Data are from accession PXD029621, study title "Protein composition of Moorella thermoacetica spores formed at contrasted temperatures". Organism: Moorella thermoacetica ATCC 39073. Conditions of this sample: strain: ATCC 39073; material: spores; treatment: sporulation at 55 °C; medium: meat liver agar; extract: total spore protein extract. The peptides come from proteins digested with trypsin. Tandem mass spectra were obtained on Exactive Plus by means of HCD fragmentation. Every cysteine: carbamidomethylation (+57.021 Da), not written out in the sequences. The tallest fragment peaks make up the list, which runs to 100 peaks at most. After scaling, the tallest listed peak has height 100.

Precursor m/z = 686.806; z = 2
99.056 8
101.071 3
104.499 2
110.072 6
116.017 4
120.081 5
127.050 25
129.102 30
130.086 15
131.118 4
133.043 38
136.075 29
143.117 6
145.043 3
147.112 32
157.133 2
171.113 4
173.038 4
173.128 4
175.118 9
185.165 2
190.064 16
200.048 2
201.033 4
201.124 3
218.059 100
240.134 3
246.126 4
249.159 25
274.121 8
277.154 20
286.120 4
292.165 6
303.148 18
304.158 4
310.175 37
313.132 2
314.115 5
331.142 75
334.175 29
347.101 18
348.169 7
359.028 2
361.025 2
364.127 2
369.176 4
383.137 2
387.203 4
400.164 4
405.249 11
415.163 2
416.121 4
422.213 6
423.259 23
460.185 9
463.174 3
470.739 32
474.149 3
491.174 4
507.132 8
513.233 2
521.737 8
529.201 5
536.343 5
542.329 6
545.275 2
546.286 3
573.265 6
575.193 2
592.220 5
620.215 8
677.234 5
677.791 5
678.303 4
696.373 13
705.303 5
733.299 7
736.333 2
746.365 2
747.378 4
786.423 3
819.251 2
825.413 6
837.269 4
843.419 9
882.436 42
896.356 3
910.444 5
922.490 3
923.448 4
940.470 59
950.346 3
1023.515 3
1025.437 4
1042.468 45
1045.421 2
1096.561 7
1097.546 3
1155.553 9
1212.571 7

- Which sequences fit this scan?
  CGLCGECILYK
Probability correct: 99%

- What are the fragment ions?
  {"y1-H2O": 129.10, "y1-NH3": 130.09, "a1": 133.04, "imm(Y)": 136.08, "GL-CO internal": 143.12, "y1": 147.11, "GL internal": 171.11, "a2": 190.06, "b2-H2O": 200.05, "b2": 218.06, "LC-CO internal": 246.13, "LC internal": 274.12, "y2-H2O": 292.17, "a3": 303.15, "y2": 310.18, "b3-H2O": 313.13, "b3": 331.14, "CGE internal": 347.10, "CIL internal": 387.20, "y3-H2O": 405.25, "y3": 423.26, "LCGE internal": 460.19, "b4": 491.17, "CGEC internal": 507.13, "y8++": 521.74, "y4": 536.34, "b6": 677.23, "y5": 696.37, "b7-H2O": 819.25, "y6": 825.41, "b7": 837.27, "y7": 882.44, "b8": 950.35, "y8-NH3": 1025.44, "y8": 1042.47, "b9-H2O": 1045.42, "y9": 1155.55, "y10": 1212.57}
Likely also present: LYGVPPAEIEER, 2+, precursor 686.86. Ions: y1 175.12, b2 277.15, y2 304.16, b3 334.18, y4 546.29, y6 746.37, y7 843.42, y8 940.47, y10 1096.56